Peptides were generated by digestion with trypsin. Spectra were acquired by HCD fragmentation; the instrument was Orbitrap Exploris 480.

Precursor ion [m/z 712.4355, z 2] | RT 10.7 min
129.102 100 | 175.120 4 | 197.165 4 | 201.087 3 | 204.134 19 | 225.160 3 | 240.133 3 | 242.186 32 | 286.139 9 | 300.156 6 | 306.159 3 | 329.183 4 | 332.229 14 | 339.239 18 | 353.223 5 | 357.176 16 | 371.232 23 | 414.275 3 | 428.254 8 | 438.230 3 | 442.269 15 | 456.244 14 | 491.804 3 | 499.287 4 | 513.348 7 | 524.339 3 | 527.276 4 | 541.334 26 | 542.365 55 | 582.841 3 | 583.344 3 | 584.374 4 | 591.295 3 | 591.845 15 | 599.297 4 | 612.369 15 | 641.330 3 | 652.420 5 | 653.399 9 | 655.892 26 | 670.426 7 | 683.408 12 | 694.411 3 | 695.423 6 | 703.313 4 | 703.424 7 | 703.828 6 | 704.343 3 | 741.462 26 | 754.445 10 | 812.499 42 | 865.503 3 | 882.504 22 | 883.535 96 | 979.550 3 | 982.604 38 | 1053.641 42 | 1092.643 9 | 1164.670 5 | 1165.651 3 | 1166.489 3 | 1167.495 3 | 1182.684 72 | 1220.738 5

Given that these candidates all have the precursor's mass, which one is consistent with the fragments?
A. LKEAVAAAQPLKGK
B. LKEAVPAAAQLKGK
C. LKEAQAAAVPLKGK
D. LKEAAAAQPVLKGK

A fits best. A count of matched b and y ions gives 24 for A, 16 for B, 16 for C and 14 for D.

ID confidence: 0.99
Ions assigned: [(129.102, "y1-18"), (883.535, "y9"), (1182.684, "y12"), (542.365, "y5"), (1053.641, "y11"), (812.499, "y8"), (982.604, "y10"), (242.186, "b2"), (741.462, "y7"), (541.334, "b5"), (655.892, "y13^2+"), (371.232, "b3"), (882.504, "b9"), (204.134, "y2"), (339.239, "internal-PLK"), (442.269, "b4"), (591.845, "y12^2+"), (612.369, "b6"), (332.229, "y3"), (683.408, "b7"), (754.445, "b8"), (1092.643, "b11"), (653.399, "y6-17"), (703.424, "parent-18^2+"), (670.426, "y6"), (300.156, "internal-EAV"), (1164.670, "y12-18"), (1220.738, "b12"), (584.374, "a6"), (329.183, "internal-KEA"), (583.344, "y12-18^2+ 13C"), (582.841, "y12-18^2+"), (225.160, "b2-17"), (201.087, "internal-EA"), (491.804, "y10^2+"), (1165.651, "y12-17"), (979.550, "b10")]